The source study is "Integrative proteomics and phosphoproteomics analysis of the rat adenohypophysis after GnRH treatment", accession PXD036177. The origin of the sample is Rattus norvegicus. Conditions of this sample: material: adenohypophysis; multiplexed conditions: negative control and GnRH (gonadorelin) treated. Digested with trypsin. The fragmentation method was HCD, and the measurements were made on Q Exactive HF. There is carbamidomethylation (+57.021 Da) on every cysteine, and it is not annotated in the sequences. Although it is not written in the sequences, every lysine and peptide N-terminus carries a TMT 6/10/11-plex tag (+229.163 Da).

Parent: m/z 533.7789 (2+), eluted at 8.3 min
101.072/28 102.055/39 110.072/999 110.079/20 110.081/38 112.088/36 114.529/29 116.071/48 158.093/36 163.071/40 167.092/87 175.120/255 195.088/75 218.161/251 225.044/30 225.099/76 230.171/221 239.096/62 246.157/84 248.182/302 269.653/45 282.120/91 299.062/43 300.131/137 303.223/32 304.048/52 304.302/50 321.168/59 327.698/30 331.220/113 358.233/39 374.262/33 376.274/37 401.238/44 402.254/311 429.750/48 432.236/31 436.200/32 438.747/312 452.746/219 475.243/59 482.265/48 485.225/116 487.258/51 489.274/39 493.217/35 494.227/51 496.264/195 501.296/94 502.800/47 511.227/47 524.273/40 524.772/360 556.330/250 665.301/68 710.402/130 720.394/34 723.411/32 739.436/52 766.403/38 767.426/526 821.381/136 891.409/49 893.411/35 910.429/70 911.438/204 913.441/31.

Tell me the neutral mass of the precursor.
From (m/z − 1.00728) × 2 we get 1065.543 Da.

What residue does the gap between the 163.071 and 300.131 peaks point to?
Delta = 137.060; match: histidine (H) (residue mass 137.059).

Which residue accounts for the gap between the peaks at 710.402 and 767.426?
A difference of 57.024 is observed; it matches glycine (G), residue mass 57.021.

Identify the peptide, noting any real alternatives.
TAPGPGGHSG (0.99)

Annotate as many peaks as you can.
{"110.072": "imm(H)", "767.426": "b7", "524.772": "precursor-18^2+", "402.254": "b2", "556.330": "b4", "230.171": "intact tag", "452.746": "b8^2+", "496.264": "b9^2+", "300.131": "y3", "710.402": "b6", "331.220": "b1", "282.120": "y3-18", "167.092": "GH-28 internal", "225.099": "HS internal", "195.088": "GH internal", "665.301": "y8", "739.436": "a7", "487.258": "b9-18^2+", "511.227": "y6", "163.071": "y2", "493.217": "y6-18", "374.262": "a2", "303.223": "a1"}

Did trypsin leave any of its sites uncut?
No site was missed.

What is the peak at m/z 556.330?
The ion b4 gives the peak at m/z 556.330; it corresponds to the first 4 residues (TAPG), charge 1+.

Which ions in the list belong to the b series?
b1, b2, b4, b6, b7, b8 and b9.

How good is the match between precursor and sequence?
+2.5 ppm, based on a calculated m/z of 533.7776.